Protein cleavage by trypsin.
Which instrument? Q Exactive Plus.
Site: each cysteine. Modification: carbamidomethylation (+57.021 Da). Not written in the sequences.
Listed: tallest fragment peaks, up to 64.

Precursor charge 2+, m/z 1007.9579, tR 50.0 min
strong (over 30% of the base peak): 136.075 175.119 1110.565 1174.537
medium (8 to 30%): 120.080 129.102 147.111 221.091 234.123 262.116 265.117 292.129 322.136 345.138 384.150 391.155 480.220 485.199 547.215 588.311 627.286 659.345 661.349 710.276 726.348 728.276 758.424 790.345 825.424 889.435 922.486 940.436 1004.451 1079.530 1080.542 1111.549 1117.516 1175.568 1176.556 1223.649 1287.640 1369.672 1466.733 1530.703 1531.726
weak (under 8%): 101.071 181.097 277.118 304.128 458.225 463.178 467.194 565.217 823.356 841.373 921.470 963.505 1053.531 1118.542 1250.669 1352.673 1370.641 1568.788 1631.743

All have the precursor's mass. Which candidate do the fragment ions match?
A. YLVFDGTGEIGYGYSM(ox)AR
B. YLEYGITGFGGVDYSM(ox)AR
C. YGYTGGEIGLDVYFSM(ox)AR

Candidate C, YGYTGGEIGLDVYFSM(ox)AR.

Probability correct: 90%
Peak labels:
120.080  Imm-F
136.075  Imm-Y
175.119  y1
221.091  b2
265.117  internal YT
304.128  internal GYT-H2O
322.136  internal GYT
345.138  internal TGGE
384.150  b3
467.194  b4-H2O
480.220  y4
485.199  b4
627.286  y5
710.276  b7-H2O
726.348  y6-CH4SO
728.276  b7
790.345  y6
823.356  b8-H2O
841.373  b8
889.435  y7
1004.451  y8
1053.531  y9-CH4SO
1117.516  y9
1174.537  y10
1287.640  y11
1352.673  y12-CH4SO
1370.641  b13-H2O
1530.703  y14
1631.743  y15